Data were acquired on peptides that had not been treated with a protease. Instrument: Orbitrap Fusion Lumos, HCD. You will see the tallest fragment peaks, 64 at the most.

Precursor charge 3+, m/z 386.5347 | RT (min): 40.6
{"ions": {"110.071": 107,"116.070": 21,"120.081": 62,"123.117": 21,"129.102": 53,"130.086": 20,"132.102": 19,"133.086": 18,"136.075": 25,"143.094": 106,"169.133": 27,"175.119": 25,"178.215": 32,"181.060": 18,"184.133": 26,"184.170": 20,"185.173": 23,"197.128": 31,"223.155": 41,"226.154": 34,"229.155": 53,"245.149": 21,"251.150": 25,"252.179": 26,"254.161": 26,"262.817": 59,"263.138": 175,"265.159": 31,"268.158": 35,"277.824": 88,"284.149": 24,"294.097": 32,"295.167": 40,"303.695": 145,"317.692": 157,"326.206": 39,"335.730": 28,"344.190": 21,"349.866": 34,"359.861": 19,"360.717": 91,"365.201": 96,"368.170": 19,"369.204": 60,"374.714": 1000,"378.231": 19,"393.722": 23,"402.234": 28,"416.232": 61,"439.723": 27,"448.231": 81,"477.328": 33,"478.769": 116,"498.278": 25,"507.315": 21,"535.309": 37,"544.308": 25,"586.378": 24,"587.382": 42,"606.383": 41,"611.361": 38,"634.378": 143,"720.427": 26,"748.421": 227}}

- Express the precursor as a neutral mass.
  By the relation M = (m/z − 1.00728) × 3, M is 1156.582 Da.

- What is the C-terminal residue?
  Residue: phenylalanine (F).

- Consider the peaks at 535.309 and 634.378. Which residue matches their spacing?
  Gap 99.069: valine (V), residue mass 99.068.

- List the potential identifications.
  HIRGAVNM[Oxidation]PF (99%)

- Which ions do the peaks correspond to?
  110.071: imm(H), 120.081: imm(F), 223.155: a2, 251.150: b2, 263.138: y2, 268.158: b5^2, 317.692: b6^2, 365.201: parent-CH4SO^3, 374.714: b7^2, 448.231: b8^2, 507.315: a5, 535.309: b5, 606.383: a6, 634.378: b6, 720.427: a7, 748.421: b7

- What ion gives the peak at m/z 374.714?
  That peak, m/z 374.714, is b7^2: the first 7 residues (HIRGAVN), charge 2+.